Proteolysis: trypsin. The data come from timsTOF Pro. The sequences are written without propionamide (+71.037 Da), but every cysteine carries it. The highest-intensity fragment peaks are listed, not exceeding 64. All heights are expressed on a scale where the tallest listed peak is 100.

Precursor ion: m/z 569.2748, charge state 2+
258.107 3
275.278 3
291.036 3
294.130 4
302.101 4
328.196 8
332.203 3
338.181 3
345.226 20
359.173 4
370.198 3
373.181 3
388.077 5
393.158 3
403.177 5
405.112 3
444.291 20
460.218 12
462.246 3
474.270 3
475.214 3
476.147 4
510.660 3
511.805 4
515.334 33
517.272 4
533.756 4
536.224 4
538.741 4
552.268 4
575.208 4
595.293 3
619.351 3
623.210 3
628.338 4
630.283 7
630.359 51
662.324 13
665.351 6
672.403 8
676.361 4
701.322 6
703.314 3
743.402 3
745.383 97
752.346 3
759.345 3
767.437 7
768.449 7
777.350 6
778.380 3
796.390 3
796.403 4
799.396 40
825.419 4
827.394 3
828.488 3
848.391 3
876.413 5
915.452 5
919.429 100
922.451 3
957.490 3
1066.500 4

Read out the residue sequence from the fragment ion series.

Taking the precursor at m/z 569.2748 with its charge of 2+, we get a neutral mass of 1136.535 Da.

y-ion series, C-terminus onward, starting at 19.018 (water plus a proton):
y? 345.226: +326.208 = a stretch that the mass alone does not identify
y? 444.291: +99.065 = V
y? 515.334: +71.043 = A
y? 630.359: +115.025 = D
y? 745.383: +115.024 = D
y? 919.429: +174.046 = C(+71.04)
y? 1066.500: +147.071 = F
End of the y ladder to MH+: 71.04 = A

b series | from N-terminus | start H+ (1.007):
b? 393.158: +392.151 = a stretch that the mass alone does not identify
b? 623.210: +230.052 = tentatively D + D

Putting the steps together: AFCDDAV[326.208 Da]. This is not a full sequence.

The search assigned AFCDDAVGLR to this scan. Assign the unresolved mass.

326.208 Da is GLR, whose residues add up to 326.207.
Whole peptide: calculated 1136.528 Da, measured 1136.535.

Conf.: 99%
Fragment assignments:
ion	m/z
y3	345.226
y4	444.291
y5	515.334
y6	630.359
y7	745.383
y8	919.429
y8++	460.218
y9	1066.500
y9++	533.756
b3	393.158
b5	623.210
y3-NH3	328.196
internal CDDA	476.147